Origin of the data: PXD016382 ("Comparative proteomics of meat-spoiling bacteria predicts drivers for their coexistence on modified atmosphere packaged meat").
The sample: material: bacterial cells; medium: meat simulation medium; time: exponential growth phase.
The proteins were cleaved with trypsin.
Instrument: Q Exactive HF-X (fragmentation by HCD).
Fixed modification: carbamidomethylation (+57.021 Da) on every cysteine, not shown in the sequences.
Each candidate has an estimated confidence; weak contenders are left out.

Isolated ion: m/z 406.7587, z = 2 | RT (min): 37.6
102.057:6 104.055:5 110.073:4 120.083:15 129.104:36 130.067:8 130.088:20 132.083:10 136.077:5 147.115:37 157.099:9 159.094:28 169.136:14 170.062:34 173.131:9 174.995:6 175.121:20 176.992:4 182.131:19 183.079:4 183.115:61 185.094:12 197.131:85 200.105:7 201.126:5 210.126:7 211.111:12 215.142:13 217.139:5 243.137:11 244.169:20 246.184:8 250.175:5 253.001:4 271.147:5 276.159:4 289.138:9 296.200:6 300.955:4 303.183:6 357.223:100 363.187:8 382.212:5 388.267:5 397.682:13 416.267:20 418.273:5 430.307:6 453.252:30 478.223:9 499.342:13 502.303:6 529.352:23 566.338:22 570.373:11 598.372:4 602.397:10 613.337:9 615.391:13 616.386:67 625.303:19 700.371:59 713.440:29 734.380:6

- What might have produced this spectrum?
  1. VPSIIQR (99%)

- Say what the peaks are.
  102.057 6 ?
104.055 5 ?
110.073 4 ?
120.083 15 ?
129.104 36 ?
130.067 8 ?
130.088 20 ?
132.083 10 ?
136.077 5 ?
147.115 37 ?
157.099 9 ?
159.094 28 ?
169.136 14 a2
170.062 34 ?
173.131 9 ?
174.995 6 ?
175.121 20 y1
176.992 4 ?
182.131 19 ?
183.079 4 ?
183.115 61 ?
185.094 12 ?
197.131 85 b2
200.105 7 ?
201.126 5 ?
210.126 7 ?
211.111 12 ?
215.142 13 ?
217.139 5 ?
243.137 11 ?
244.169 20 ?
246.184 8 ?
250.175 5 ?
253.001 4 ?
271.147 5 ?
276.159 4 ?
289.138 9 ?
296.200 6 ?
300.955 4 ?
303.183 6 y2
357.223 100 y6++
363.187 8 ?
382.212 5 ?
388.267 5 ?
397.682 13 ?
416.267 20 y3
418.273 5 ?
430.307 6 ?
453.252 30 ?
478.223 9 ?
499.342 13 ?
502.303 6 ?
529.352 23 y4
566.338 22 ?
570.373 11 ?
598.372 4 y5-H2O
602.397 10 ?
613.337 9 ?
615.391 13 ?
616.386 67 y5
625.303 19 ?
700.371 59 ?
713.440 29 y6
734.380 6 ?

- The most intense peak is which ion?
  The peak at m/z 357.223 is assigned to y6++, which represents the last 6 residues (PSIIQR), charge 2+.